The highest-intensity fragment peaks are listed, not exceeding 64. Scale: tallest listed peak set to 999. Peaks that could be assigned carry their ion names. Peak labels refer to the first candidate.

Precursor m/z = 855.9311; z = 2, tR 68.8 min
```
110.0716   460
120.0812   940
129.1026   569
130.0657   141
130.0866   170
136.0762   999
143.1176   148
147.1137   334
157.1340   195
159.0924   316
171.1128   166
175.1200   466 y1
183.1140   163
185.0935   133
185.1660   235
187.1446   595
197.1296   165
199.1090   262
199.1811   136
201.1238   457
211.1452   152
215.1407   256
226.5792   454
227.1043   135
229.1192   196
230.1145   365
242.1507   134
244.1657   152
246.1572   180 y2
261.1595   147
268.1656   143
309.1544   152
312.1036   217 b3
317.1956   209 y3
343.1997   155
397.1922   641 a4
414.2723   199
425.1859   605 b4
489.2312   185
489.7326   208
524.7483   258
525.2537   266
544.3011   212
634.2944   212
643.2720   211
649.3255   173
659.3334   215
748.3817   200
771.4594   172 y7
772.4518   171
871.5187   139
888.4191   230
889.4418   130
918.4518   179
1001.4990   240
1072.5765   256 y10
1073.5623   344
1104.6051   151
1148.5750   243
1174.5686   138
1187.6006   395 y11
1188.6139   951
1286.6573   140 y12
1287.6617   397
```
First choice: C[Pyro-carbamidomethyl]PALVDSDVNLQVAAR - possible
Neutral mass: 1709.848 Da

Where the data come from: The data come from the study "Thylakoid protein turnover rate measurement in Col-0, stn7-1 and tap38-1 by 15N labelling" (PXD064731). Sample origin: Arabidopsis thaliana. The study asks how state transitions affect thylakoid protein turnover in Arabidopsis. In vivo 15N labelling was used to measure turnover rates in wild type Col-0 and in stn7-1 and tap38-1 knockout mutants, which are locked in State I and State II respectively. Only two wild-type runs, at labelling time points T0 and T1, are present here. Experimental condition: strain: Col-0; genotype: wild type; treatment: 15N metabolic labelling. Enzymatic digestion was performed using trypsin. Acquisition details: instrument Orbitrap Exploris 240, fragmentation HCD.